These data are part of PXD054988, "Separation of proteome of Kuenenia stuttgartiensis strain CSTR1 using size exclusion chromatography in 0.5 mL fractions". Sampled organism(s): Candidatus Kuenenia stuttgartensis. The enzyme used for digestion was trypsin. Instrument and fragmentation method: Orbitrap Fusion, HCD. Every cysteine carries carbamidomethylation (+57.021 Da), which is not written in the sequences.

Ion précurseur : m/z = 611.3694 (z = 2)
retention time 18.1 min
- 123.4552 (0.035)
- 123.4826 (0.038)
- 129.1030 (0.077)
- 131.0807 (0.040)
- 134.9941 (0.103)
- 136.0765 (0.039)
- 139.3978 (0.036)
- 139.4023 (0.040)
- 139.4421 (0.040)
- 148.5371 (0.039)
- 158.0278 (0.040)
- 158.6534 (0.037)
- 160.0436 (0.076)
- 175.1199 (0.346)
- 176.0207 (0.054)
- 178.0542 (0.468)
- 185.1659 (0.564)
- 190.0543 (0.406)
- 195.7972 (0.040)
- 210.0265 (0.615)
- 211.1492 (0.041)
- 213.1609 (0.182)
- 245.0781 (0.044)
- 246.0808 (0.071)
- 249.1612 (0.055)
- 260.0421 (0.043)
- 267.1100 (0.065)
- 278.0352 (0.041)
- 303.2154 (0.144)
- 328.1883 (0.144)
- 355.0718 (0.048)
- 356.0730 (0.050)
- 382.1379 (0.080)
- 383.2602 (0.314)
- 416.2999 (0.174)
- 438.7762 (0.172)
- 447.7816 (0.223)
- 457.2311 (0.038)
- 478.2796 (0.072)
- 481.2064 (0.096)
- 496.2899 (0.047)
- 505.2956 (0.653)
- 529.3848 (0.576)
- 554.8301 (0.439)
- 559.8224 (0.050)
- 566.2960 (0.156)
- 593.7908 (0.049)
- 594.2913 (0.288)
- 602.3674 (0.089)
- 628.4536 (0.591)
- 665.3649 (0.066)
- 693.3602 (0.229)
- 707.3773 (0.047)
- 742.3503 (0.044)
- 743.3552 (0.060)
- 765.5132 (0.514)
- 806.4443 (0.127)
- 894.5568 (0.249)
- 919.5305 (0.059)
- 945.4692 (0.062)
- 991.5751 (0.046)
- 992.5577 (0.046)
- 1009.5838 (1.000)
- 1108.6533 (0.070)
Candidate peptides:
1) LVDEHVLIKR - almost certain, 99%
Modifications: none
Formula: C55H96N16O15
Explained intensity: 73%
Bonds covered: 9 of 9
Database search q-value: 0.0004
Protein: Hemerythrin HHE cation binding domain protein (KsCSTR_40340, Q1Q7N9)
Protein positions: 96-105
Organism: Kuenenia stuttgartiensis
Observed mass: 1220.724 Da
Stretches of unproven order: none
Peak labels: {"y1": 175.1199, "a2": 185.1659, "b2": 213.1609, "int(DE)": 245.0781, "int(EH)": 267.1100, "y2": 303.2154, "b3": 328.1883, "int(DEH)": 382.1379, "y6^2": 383.2602, "y3": 416.2999, "y7-H2O^2": 438.7762, "y7^2": 447.7816, "b4": 457.2311, "int(VDEH)": 481.2064, "y8-H2O^2": 496.2899, "y8^2": 505.2956, "y4": 529.3848, "y9^2": 554.8301, "a5": 566.2960, "b5": 594.2913, "precursor-H2O^2": 602.3674, "y5": 628.4536, "a6": 665.3649, "b6": 693.3602, "y6": 765.5132, "b7": 806.4443, "y7": 894.5568, "b8": 919.5305, "y8-H2O": 991.5751, "y8-NH3": 992.5577, "y8": 1009.5838, "y9": 1108.6533}